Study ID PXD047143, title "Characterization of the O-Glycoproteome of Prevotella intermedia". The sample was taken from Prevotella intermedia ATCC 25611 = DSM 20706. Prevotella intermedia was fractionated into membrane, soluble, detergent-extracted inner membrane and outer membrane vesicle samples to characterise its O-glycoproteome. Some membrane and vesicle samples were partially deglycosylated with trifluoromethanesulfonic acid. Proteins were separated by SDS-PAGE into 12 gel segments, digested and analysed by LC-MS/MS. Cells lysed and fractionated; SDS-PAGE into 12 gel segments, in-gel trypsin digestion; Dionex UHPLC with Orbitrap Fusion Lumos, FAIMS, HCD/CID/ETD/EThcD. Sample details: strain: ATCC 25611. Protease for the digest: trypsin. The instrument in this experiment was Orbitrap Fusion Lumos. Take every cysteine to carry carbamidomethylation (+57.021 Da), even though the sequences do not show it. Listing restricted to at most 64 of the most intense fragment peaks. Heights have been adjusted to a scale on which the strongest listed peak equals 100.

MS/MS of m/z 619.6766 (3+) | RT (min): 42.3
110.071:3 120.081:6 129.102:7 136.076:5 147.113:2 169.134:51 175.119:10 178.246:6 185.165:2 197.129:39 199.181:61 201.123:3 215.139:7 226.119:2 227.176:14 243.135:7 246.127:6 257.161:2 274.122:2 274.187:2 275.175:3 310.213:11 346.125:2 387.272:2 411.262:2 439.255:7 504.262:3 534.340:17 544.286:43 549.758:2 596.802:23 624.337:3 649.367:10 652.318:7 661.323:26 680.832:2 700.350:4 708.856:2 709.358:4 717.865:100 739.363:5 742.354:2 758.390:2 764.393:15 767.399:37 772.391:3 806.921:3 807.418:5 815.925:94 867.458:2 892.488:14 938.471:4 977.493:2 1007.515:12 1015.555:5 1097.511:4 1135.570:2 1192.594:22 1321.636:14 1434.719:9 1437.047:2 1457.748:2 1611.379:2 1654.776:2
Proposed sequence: IIPVLEGQDKDDFIVR (99%)
Modified residues: none | Elemental formula: C84H137N21O26 | Calculated mass: 1856.0044 Da | Intensity explained: 89% | Protein's organism: Prevotella intermedia | Observed mass: 1856.008 Da | Order not shown by the fragments: none
Assignments: 120.081 [Imm-F], 169.134 [internal PV-CO], 175.119 [y1], 197.129 [internal PV], 199.181 [a2], 215.139 [internal LE-CO], 227.176 [b2], 243.135 [internal LE], 257.161 [y2-NH3], 274.187 [y2], 310.213 [internal IPV], 387.272 [y3], 439.255 [internal PVLE], 504.262 [y8++], 534.340 [y4], 544.286 [y14+++], 596.802 [y10++], 624.337 [internal PVLEGQ], 649.367 [y5], 652.318 [y11-H2O++], 661.323 [y11++], 708.856 [y12-H2O++], 709.358 [y12-NH3++], 717.865 [y12++], 758.390 [y13-H2O++], 764.393 [y6], 767.399 [y13++], 806.921 [y14-H2O++], 807.418 [y14-NH3++], 815.925 [y14++], 892.488 [y7], 1007.515 [y8], 1135.570 [y9], 1192.594 [y10], 1321.636 [y11], 1434.719 [y12]